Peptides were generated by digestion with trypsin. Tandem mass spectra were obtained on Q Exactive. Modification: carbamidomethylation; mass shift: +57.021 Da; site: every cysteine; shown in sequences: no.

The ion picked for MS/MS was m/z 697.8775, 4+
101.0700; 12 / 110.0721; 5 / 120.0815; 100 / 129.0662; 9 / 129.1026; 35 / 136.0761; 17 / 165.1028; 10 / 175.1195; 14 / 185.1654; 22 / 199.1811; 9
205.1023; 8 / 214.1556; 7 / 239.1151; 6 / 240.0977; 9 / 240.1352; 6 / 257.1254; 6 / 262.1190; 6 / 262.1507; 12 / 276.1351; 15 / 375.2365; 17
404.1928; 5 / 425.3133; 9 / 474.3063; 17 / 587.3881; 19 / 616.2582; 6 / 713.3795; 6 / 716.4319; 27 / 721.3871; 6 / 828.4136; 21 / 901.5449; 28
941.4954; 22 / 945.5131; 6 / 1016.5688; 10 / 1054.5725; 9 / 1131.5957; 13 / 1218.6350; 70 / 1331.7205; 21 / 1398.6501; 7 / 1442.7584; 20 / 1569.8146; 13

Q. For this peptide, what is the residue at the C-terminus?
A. Arginine [R].

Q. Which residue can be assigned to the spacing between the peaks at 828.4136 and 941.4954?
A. The two peaks differ by 113.0818; this matches leucine or isoleucine (L/I), residue mass 113.0841.

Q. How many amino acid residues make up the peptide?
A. Peptide length = 24 residues.

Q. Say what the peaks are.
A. 101.07: immonium Q, 120.08: immonium F, 175.12: y1, 185.17: a2, 257.13: QQ internal, 262.15: y2, 276.14: FQ internal, 375.24: y3, 404.19: FQQ internal, 474.31: y4, 587.39: y5, 713.38: b6, 716.43: y6, 721.39: y13-H2O^2+, 828.41: b7, 901.54: y8, 941.50: b8, 1016.57: y9, 1054.57: b9, 1131.60: y10, 1218.64: y11, 1331.72: y12, 1442.76: y13-NH3, 1569.81: y14-H2O

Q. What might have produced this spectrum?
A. VIEKNEDLLFQQISDDGKELVISR
Est. probability: 99%

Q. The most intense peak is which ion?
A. Ion immonium F is the peak at m/z 120.0815: the immonium ion of phenylalanine.

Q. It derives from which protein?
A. Lipoprotein (FUT82_08160, A0AAE6ITR1, Treponema phagedenis), residues 188 to 211; the same sequence is also encoded elsewhere (other genes: 1).

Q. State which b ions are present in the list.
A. b6, b7, b8 and b9.